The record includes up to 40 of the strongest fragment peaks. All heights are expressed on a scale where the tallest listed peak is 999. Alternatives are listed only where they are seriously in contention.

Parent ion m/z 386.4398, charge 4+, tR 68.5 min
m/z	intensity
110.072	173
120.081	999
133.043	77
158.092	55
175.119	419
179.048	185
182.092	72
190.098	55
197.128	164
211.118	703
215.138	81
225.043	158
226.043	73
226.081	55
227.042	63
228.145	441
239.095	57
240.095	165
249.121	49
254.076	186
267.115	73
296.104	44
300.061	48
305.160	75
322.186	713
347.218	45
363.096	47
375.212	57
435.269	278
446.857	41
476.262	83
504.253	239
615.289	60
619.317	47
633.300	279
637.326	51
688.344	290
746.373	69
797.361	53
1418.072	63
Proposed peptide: ARFEELC[Carbamidomethyl]SDLFR
ID confidence: 0.99
Modified residues: carbamidomethylation on C7
Precursor mass error: +0.3 ppm
Bonds covered: 9 of 11
Marked peaks:
120.081  immonium F
133.043  immonium C(cam)
158.092  y1-17
175.119  y1
211.118  b2-17
228.145  b2
305.160  y2-17
322.186  y2
347.218  a3
363.096  int. C[Carbamidomethyl]SD
375.212  b3
435.269  y3
476.262  a4
504.253  b4
615.289  b5-18
619.317  y5-18
633.300  b5
637.326  y5
746.373  b6
797.361  y6

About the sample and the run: Derived from Homo sapiens. The sample: material: cultured cells; fraction: HILIC fraction 10. The peptides result from digestion with trypsin. Method used for fragmentation: HCD.